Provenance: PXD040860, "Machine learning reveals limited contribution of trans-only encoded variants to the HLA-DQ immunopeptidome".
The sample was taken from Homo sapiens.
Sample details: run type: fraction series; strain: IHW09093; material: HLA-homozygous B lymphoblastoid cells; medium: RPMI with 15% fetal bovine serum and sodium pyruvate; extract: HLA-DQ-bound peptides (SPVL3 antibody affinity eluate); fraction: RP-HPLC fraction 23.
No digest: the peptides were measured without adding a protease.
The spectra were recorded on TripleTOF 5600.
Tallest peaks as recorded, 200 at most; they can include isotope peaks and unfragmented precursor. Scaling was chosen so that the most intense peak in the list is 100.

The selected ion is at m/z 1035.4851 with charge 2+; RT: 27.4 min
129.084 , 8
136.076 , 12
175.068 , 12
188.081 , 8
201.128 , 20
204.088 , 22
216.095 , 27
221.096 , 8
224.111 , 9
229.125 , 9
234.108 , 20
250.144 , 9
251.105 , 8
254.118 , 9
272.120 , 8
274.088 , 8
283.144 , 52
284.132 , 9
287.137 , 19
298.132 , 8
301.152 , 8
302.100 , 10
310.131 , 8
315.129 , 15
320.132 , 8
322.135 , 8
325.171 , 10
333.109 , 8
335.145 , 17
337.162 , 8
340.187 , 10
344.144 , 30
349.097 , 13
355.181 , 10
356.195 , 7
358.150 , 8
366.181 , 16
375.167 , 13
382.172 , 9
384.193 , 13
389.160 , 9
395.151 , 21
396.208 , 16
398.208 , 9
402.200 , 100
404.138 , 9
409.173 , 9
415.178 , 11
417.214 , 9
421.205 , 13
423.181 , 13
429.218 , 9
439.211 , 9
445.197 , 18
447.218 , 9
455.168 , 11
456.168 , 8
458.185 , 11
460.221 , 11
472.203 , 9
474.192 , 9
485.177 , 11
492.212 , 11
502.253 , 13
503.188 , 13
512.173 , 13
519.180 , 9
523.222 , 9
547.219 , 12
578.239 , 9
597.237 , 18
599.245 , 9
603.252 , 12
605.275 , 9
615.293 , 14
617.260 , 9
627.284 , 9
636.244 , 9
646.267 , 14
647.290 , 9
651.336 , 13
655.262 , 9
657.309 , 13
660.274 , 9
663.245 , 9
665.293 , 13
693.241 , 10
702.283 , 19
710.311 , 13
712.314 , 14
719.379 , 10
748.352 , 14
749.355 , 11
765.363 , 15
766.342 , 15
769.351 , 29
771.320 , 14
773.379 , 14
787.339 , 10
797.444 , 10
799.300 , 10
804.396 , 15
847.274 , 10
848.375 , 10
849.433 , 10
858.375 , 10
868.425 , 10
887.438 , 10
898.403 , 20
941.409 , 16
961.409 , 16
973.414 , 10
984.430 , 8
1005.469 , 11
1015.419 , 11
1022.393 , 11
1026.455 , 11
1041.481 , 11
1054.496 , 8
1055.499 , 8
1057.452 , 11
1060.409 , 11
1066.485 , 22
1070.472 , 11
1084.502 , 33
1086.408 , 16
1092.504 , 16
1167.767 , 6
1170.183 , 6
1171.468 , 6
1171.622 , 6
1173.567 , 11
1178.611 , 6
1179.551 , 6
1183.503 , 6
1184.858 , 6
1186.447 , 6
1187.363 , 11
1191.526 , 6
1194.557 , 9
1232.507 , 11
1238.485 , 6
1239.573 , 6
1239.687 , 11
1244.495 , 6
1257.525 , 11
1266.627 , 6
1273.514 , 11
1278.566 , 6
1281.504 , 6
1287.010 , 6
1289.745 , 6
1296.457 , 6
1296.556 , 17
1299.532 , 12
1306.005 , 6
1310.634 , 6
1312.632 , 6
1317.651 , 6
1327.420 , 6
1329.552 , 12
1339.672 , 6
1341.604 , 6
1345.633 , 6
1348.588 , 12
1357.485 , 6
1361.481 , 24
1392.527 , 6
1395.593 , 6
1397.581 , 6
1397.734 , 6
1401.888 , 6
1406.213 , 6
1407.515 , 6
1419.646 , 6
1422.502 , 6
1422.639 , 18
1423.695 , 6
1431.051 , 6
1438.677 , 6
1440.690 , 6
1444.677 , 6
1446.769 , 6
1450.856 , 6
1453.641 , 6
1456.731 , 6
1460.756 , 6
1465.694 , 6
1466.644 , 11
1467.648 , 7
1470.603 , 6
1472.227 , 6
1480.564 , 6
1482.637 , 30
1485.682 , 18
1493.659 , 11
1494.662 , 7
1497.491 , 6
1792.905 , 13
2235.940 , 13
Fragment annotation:
234.108	y2 +NT
402.200	y4 +PA
1485.682	y14
344.144	b3 +LDD
868.425	b7
1005.469	b8 +H
1092.504	b9 +S
1239.573	b10 +F
1482.637	b13 +GAD
216.095	y2-H2O
287.137	y3-H2O
384.193	y4-H2O
961.409	y10-NH3
439.211	b4-H2O
1278.566	b11-H2O
1026.455	precursor-H2O++
472.203	int(DDLQ)
712.314	int(PWHSFG)
Best hit: LDDLQPWHSFGADSVPANT, fairly confident
Chemical formula: C92H132N24O31
Error: +3.2 ppm
Explained intensity: 16%
Bonds covered: 9 of 18
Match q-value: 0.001
Protein: Amyloid-beta precursor protein (APP, P05067)
Location: 615-633
Residues the ladder does not order: L1-D3, L4-Q5, P6-W7, G11-D13, S14-V15, P16-A17, N18-T19